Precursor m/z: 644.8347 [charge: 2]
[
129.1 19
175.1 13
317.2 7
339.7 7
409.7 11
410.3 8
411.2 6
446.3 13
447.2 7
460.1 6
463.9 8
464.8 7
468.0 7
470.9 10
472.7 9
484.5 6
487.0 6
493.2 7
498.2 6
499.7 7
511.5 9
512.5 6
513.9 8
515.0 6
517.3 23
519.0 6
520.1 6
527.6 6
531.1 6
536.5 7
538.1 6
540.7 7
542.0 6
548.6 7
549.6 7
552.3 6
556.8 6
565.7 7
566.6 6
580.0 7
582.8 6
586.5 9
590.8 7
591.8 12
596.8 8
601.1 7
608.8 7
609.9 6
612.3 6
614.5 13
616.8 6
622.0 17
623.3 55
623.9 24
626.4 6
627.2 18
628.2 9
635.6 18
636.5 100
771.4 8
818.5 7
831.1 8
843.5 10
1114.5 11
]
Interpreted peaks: 129.1: a1+; 175.1: y1+; 317.2: y3+; 409.7: y7++; 446.3: y4+; 627.2: b5+; 628.2: b5+ 13C; 635.6: prec-H2O++; 818.5: y7+; 843.5: b7+; 1114.5: b10+
Best match: [Carbamyl]-IKADRTDEAAR
Match probability: 0.80
Also possible: IK[Carbamyl]ADRTDEAAR (prob. 0.05); none of these (prob. 0.15)
Too few site-determining ions to place the modification firmly.
Neutral mass: 1287.655 Da

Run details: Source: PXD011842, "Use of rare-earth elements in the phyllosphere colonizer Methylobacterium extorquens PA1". Biological source: Methylorubrum extorquens PA1. Conditions of this sample: strain: PA1; material: bacterial cells. Digestion enzyme: trypsin. The instrument was Orbitrap Fusion, and the fragmentation method was HCD. Low-resolution MS/MS; allow 0.5 m/z on fragment masses.